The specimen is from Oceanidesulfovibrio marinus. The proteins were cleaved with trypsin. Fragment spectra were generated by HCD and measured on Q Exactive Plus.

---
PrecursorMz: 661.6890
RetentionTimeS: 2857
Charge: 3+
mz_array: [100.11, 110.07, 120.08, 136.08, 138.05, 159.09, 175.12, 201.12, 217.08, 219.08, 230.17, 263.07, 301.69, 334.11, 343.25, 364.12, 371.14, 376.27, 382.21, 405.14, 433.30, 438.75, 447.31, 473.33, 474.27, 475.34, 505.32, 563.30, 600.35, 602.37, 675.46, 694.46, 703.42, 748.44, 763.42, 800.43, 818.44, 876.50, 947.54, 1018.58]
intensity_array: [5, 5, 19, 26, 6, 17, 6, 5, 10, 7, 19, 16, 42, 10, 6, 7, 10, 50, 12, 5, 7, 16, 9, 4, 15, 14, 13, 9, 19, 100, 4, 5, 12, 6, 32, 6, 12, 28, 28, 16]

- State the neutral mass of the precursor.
  It is 1982.045 Da, since (m/z − 1.00728) × 3 gives that value.

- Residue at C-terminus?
  Lysine, i.e. K.

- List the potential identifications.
  1. [TMT6plex]-IQEYLAAM[Oxidation]DTPEK[TMT6plex] [secure]

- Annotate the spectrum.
  * 376.27 = y1
* 505.32 = y2
* 602.37 = y3
* 301.69 = y3 2+
* 703.42 = y4
* 818.44 = y5
* 343.25 = b1
* 600.35 = b3
* 763.42 = b4
* 876.50 = b5
* 947.54 = b6
* 1018.58 = b7
* 800.43 = y5-H2O
* 217.08 = internal-DT
* 219.08 = internal-AM[Oxidation]
* 263.07 = internal-M[Oxidation]D
* 334.11 = internal-AM[Oxidation]D
* 364.12 = internal-M[Oxidation]DT
* 405.14 = internal-AAM[Oxidation]D
* 136.08 = Imm-Y
* 230.17 = tag ion

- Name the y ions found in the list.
  y1, y2, y3, y4 and y5.